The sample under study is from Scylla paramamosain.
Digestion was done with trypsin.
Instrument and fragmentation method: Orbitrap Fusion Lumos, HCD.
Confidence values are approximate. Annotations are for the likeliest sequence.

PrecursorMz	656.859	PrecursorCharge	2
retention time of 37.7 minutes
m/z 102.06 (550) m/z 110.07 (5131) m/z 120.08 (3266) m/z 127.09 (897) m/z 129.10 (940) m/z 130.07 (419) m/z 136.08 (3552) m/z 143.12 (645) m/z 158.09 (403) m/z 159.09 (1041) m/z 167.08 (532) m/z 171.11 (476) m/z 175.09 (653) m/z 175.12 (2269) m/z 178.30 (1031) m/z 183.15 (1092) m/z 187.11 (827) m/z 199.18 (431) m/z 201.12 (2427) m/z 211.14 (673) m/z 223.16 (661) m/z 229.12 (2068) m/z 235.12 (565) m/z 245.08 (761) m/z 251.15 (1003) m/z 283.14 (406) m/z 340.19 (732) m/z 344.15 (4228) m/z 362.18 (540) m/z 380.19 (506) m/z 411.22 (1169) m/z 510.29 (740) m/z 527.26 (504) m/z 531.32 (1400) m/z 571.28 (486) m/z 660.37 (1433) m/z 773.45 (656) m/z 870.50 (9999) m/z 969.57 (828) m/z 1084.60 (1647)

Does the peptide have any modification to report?
No, none.

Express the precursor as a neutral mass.
With 1.00728 as the proton mass, (m/z − 1.00728) × 2 = 1311.703 Da.

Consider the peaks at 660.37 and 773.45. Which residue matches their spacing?
Gap: 113.08 | Match: leucine or isoleucine (L/I) | Residue mass: 113.08

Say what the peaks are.
175.12 y1 +R
660.37 y6
773.45 y7 +I
870.50 y8 +P
969.57 y9 +V
1084.60 y10 +D
229.12 b2 +VE
344.15 b3 +D
158.09 y1-NH3
201.12 a2
143.12 int(AV-CO)
171.11 int(AV)
183.15 int(PI-CO)
211.14 int(PI)
245.08 int(ED)
102.06 Imm-E

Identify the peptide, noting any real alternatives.
- VEDVPIDAVISR	0.99

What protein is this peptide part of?
Tyrosinase copper-binding domain-containing protein (O3P69_015331, A0AAW0T4M2), residues 496 to 507 (shared; other genes: 1).